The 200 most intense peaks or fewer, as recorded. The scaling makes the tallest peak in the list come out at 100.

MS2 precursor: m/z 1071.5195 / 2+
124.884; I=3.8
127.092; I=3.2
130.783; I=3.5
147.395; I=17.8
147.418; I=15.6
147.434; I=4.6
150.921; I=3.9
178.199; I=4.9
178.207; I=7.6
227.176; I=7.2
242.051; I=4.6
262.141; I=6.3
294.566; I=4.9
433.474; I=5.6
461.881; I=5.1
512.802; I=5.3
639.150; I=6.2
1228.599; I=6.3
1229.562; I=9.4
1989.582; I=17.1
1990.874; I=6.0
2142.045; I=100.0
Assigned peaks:
227.176 b(2)
1228.599 b(11)
262.141 y(2)
First choice: ILVGNTDDRDEPAQENIDK, 60%
Neutral mass: 2141.024 Da

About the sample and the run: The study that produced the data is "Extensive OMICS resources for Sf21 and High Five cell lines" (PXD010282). Species in the dataset: Spodoptera frugiperda and Trichoplusia ni. Experimental condition: strain: High Five; material: cells; extract: tryptic peptides, high pH reversed-phase prefractionated; method: MaxQuant Andromeda peak list, HCD FTMS. Enzyme: trypsin. Note that fragments of known charge are reported as if singly charged.